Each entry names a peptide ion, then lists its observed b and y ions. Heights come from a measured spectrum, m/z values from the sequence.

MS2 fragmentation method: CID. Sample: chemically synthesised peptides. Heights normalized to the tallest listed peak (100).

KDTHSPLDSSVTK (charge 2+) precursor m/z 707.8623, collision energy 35
{244.129, 8} = b2+; {248.160, 10} = y2+; {318.664, 2} = y6++; {345.177, 5} = b3+; {347.229, 7} = y3+; {375.206, 3} = y7++;
{390.206, 2} = b7++; {434.261, 7} = y4+; {482.236, 35} = b4+; {491.235, 5} = b9++; {521.293, 87} = y5+; {534.751, 5} = b10++;
{535.777, 12} = y10++; {569.268, 28} = b5+; {584.286, 13} = b11++; {586.301, 27} = y11++; {634.810, 45} = b12++; {636.320, 15} = y6+;
{643.815, 92} = y12++; {666.321, 13} = b6+; {779.405, 5} = b7+; {846.457, 100} = y8+; {894.432, 55} = b8+; {933.489, 73} = y9+;
{1068.496, 5} = b10+; {1070.548, 18} = y10+; {1167.564, 25} = b11+; {1171.595, 23} = y11+; {1268.612, 13} = b12+; {1286.622, 12} = y12+

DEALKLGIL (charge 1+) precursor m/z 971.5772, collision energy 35
{316.114, 17} = b3+; {429.198, 16} = b4+; {543.386, 13} = y5+; {557.293, 8} = b5+; {656.471, 6} = y6+; {670.377, 56} = b6+;
{727.398, 32} = b7+; {840.483, 100} = b8+; {856.550, 14} = y8+

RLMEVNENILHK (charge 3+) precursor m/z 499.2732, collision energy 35
{147.113, 10} = y1+; {199.132, 10} = y3++; {201.120, 14} = b3++; {255.674, 2} = y4++; {265.641, 14} = b4++; {270.192, 19} = b2+;
{284.172, 19} = y2+; {312.695, 12} = y5++; {315.176, 10} = b5++; {372.197, 5} = b6++; {377.216, 5} = y6++; {397.256, 31} = y3+;
{401.233, 26} = b3+; {434.238, 40} = y7++; {436.718, 24} = b7++; {483.772, 43} = y8++; {493.740, 38} = b8++; {510.340, 26} = y4+;
{530.276, 100} = b4+; {548.293, 2} = y9++; {550.282, 14} = b9++; {606.824, 7} = b10++; {613.814, 5} = y10++; {624.383, 64} = y5+;
{629.344, 71} = b5+; {670.356, 10} = y11++; {675.353, 83} = b11++; {743.387, 26} = b6+; {753.425, 29} = y6+; {867.468, 19} = y7+;
{872.429, 12} = b7+; {986.472, 10} = b8+; {1099.556, 2} = b9+; {1212.641, 5} = b10+

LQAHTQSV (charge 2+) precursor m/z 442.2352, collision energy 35
{205.118, 24} = y2+; {242.150, 24} = b2+; {313.187, 5} = b3+; {340.180, 3} = b6++; {383.696, 57} = b7++; {385.693, 10} = y7++;
{434.225, 100} = y4+; {450.246, 5} = b4+; {551.294, 5} = b5+; {571.283, 5} = y5+; {642.321, 48} = y6+; {679.352, 35} = b6+;
{766.384, 19} = b7+; {770.379, 3} = y7+

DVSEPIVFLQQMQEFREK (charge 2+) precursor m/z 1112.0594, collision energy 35
{431.177, 4} = b4+; {432.257, 5} = y3+; {528.230, 1} = b5+; {579.325, 21} = y4+; {612.296, 6} = y9++; {708.367, 22} = y5+;
{740.383, 12} = b7+; {742.372, 14} = y11++; {791.906, 19} = y12++; {836.426, 27} = y6+; {848.448, 11} = y13++; {887.451, 6} = b8+;
{961.496, 35} = y15++; {967.467, 34} = y7+; {974.485, 19} = b16++; {1000.535, 11} = b9+; {1005.012, 44} = y16++; {1039.007, 39} = b17++;
{1054.546, 100} = y17++; {1095.525, 99} = y8+; {1128.594, 5} = b10+; {1223.584, 38} = y9+; {1256.652, 9} = b11+; {1336.668, 35} = y10+;
{1387.693, 4} = b12+; {1483.736, 80} = y11+; {1515.751, 8} = b13+; {1582.805, 34} = y12+; {1644.794, 2} = b14+; {1695.889, 6} = y13+;
{1792.941, 14} = y14+

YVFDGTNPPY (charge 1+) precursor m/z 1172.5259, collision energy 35
{376.187, 86} = y3+; {410.207, 1} = b3+; {490.230, 20} = y4+; {525.234, 5} = b4+; {582.256, 2} = b5+; {591.277, 1} = y5+;
{648.299, 5} = y6+; {683.304, 5} = b6+; {763.326, 7} = y7+; {797.346, 100} = b7+; {894.399, 24} = b8+; {910.394, 17} = y8+;
{991.452, 8} = b9+; {1009.463, 1} = y9+

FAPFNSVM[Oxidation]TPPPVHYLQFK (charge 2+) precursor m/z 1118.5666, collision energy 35
{422.240, 1} = y3+; {463.234, 1} = b4+; {535.324, 4} = y4+; {664.309, 2} = b6+; {698.387, 6} = y5+; {763.377, 4} = b7+;
{830.432, 2} = y14++; {835.446, 12} = y6+; {887.453, 6} = y15++; {907.950, 1} = b16++; {910.413, 2} = b8+; {971.980, 2} = b17++;
{1009.514, 83} = y17++; {1011.460, 9} = b9+; {1031.567, 6} = y8+; {1045.032, 3} = y18++; {1045.514, 6} = b18++; {1128.620, 8} = y9+;
{1225.673, 100} = y10+; {1326.720, 19} = y11+; {1401.687, 3} = b13+; {1473.756, 18} = y12+; {1538.746, 4} = b14+; {1572.824, 5} = y13+;
{1659.856, 5} = y14+; {1701.809, 2} = b15+; {1773.899, 1} = y15+; {1814.893, 3} = b16+; {1942.952, 2} = b17+

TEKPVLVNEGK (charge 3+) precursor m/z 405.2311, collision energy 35
{147.113, 4} = y1+; {204.134, 13} = y2+; {224.114, 3} = y4++; {231.098, 12} = b2+; {273.648, 36} = y5++; {278.160, 8} = b5++;
{330.190, 20} = y6++; {333.177, 7} = y3+; {334.703, 65} = b6++; {359.193, 3} = b3+; {379.724, 4} = y7++; {384.237, 52} = b7++;
{428.250, 3} = y8++; {441.258, 5} = b8++; {447.220, 92} = y4+; {456.245, 3} = b4+; {492.298, 48} = y9++; {505.779, 7} = b9++;
{534.290, 7} = b10++; {546.288, 100} = y5+; {555.314, 30} = b5+; {556.819, 17} = y10++; {659.372, 12} = y6+; {668.398, 50} = b6+;
{767.466, 4} = b7+; {855.493, 1} = y8+

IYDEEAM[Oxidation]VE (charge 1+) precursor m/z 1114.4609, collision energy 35
{392.182, 1} = b3+; {465.201, 4} = y4+; {650.267, 7} = b5+; {721.304, 10} = b6+; {723.287, 6} = y6+; {838.313, 13} = y7+;
{868.339, 37} = b7+; {967.408, 100} = b8+; {1001.377, 4} = y8+

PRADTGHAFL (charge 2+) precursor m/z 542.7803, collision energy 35
{254.161, 1} = b2+; {279.170, 8} = y2+; {350.207, 2} = y3+; {368.180, 42} = b7++; {403.699, 100} = b8++; {440.225, 15} = b4+;
{477.233, 92} = b9++; {487.266, 4} = y4+; {598.294, 5} = b6+; {645.336, 8} = y6+; {735.353, 12} = b7+; {806.390, 15} = b8+;
{831.400, 1} = y8+; {953.459, 1} = b9+